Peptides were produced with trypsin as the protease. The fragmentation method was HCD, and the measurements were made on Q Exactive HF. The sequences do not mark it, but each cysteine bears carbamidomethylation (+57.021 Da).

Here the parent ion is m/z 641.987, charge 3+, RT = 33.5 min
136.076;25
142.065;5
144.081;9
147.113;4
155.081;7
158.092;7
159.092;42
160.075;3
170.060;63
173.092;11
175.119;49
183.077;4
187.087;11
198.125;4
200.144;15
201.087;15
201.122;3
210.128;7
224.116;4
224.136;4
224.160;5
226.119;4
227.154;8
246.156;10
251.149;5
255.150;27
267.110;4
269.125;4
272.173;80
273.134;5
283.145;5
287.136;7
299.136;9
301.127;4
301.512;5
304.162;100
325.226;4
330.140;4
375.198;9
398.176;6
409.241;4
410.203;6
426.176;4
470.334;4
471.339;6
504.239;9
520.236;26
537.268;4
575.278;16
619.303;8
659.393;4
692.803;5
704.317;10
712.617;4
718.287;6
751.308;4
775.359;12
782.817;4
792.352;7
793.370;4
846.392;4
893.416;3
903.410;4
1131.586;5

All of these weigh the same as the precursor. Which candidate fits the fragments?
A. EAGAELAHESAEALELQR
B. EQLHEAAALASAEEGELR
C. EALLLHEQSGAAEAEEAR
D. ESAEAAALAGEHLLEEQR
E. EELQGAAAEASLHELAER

C = EALLLHEQSGAAEAEEAR.

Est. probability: 99%
Fragment ions: {"y1-NH3": 158.09, "a2": 173.09, "y1": 175.12, "b2-H2O": 183.08, "b2": 201.09, "y2": 246.16, "SGAA internal": 287.14, "y3": 375.20, "b4-H2O": 409.24, "y4": 504.24, "y5": 575.28, "b6-H2O": 659.39, "y13++": 692.80, "y6": 704.32, "y7": 775.36, "y8": 846.39, "y9": 903.41, "b11-H2O": 1131.59}